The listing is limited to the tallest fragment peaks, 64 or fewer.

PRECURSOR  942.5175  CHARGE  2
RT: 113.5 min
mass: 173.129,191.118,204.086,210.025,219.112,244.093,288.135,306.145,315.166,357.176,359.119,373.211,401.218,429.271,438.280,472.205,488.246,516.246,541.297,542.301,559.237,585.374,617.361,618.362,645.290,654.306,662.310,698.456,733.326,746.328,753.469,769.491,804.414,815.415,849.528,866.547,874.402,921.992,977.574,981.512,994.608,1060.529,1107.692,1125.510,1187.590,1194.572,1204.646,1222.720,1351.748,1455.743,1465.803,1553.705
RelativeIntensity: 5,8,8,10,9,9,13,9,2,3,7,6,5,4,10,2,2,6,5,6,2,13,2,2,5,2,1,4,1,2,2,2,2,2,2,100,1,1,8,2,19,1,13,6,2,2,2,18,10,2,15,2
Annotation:
429.27  y4
585.37  y5
698.46  y6
769.49  y7
866.55  y8
994.61  y9
1107.69  y10
1222.72  y11
1351.75  y12
1465.80  y13
219.11  b2
306.15  b3
662.31  b6
1455.74  b13
849.53  y8-NH3
977.57  y9-NH3
288.14  b3-H2O
401.22  b4-H2O
516.25  b5-NH3
645.29  b6-NH3
191.12  a2
244.09  int. NE
315.17  int. SLN
357.18  int. LNE
359.12  int. NED
438.28  int. PALR
472.21  int. LNED
Ranked matches:
- AFSLNEDLQPALRPVTL, very high, 99%
Mods: none
Formula: C85H138N22O26
Error: +2.8 ppm
Matched intensity: 80%
Protein match: Complement C5 isoform X1 (c5, A0A1S3PRG9)
Location: 144-160
Organism: Salmo salar
Order not fixed by the main ion series: A1-F2, P14-L17

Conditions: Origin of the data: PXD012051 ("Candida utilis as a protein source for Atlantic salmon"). Organism(s): Salmo salar. Sample details: material: blood plasma. Enzymatic digestion was performed using trypsin. The mass spectrometer was Q Exactive.